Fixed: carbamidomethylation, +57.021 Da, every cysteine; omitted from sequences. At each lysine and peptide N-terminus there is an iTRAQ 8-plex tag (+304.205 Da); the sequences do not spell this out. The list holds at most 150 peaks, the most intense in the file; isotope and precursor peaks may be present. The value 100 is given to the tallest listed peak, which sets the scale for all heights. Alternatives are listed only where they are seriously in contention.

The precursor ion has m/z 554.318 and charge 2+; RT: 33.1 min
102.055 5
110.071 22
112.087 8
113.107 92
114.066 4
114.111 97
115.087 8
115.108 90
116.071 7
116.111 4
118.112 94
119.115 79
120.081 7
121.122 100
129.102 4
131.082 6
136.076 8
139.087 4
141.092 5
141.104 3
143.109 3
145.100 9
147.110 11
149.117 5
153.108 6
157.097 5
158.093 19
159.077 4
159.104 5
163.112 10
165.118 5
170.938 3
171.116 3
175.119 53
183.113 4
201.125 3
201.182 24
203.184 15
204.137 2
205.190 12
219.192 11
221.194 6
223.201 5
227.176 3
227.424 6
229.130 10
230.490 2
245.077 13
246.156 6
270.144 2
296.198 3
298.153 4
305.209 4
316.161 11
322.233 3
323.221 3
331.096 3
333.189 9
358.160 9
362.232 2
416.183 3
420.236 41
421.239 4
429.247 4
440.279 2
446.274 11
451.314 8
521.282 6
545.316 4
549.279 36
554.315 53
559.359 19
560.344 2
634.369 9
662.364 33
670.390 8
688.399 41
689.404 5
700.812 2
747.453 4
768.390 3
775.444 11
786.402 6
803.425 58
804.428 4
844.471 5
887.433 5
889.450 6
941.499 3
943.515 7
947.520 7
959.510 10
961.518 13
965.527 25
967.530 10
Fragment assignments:
102.06: immonium E
112.09: immonium R-NH3
113.11: tag reporter
114.11: tag reporter
115.11: tag reporter
116.11: tag reporter
118.11: tag reporter
119.12: tag reporter
121.12: tag reporter
131.08: internal SA-CO
158.09: y(1)-NH3
159.08: internal SA
175.12: y(1)
183.11: internal LS-H2O
201.13: internal LS
227.18: internal LL
229.13: y(2)-NH3
246.16: y(2)
316.16: y(3)-NH3
333.19: y(3)
420.24: b(1)
421.24: b(1) M+1
429.25: y(4)-NH3
446.27: y(4)
521.28: a(2)
545.32: precursor-H2O^2
549.28: b(2)
559.36: y(5)
634.37: a(3)
662.36: b(3)
670.39: y(6)-H2O
688.40: y(6)
689.40: y(6) M+1
747.45: a(4)
775.44: b(4)
844.47: b(5)-H2O
Hits:
1. DELLSAR, probability 99%
Elemental formula: C40[13C]7H82N13[15N]O16
Calculated mass: 1106.6238 Da
Bond coverage: 6 of 6
Neutral mass: 1106.621 Da
Residues whose order the peaks leave open: none

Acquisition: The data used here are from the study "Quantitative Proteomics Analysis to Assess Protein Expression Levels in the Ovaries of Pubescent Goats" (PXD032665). The sample under study is from Capra hircus. Enzyme: trypsin. Instrument of acquisition: Q Exactive HF.